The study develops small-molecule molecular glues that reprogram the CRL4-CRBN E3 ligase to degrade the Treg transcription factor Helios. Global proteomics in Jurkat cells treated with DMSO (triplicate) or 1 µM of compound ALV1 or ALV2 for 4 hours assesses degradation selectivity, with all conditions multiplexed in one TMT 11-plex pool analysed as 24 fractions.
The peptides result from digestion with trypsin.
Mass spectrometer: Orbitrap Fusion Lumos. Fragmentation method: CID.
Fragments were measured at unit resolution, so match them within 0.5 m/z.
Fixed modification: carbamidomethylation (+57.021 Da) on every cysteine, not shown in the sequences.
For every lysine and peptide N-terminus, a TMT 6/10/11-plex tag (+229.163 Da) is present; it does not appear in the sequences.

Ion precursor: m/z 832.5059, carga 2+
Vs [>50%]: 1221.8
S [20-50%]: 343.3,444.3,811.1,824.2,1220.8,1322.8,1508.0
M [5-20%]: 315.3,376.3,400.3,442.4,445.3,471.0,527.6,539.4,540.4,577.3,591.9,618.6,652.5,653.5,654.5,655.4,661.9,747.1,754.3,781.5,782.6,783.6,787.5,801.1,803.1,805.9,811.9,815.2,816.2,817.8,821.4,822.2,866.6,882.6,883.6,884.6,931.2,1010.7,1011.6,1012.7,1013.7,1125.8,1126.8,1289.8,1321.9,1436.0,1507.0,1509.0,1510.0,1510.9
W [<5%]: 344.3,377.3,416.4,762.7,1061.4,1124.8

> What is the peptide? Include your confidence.
LTPLQTELYK, probability 99%

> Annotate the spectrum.
315.3 -> a(1), 343.3 -> b(1), 376.3 -> y(1), 377.3 -> y(1) isotope, 416.4 -> a(2), 444.3 -> b(2), 445.3 -> b(2) isotope, 539.4 -> y(2), 540.4 -> y(2) isotope, 652.5 -> y(3), 654.5 -> b(4), 781.5 -> y(4), 782.6 -> b(5), 783.6 -> b(5) isotope, 866.6 -> b(6)-NH3, 882.6 -> y(5), 883.6 -> b(6), 884.6 -> b(6) isotope, 1010.7 -> y(6), 1125.8 -> b(8), 1220.8 -> y(8), 1321.9 -> y(9)

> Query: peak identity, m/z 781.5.
Ion y(4) is the peak at m/z 781.5: the last 4 residues (ELYK), charge 1+.

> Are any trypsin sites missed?
Missed cleavages: none.

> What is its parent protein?
DNA repair and recombination protein RAD54-like (RAD54L, Q92698), residues 416 to 425.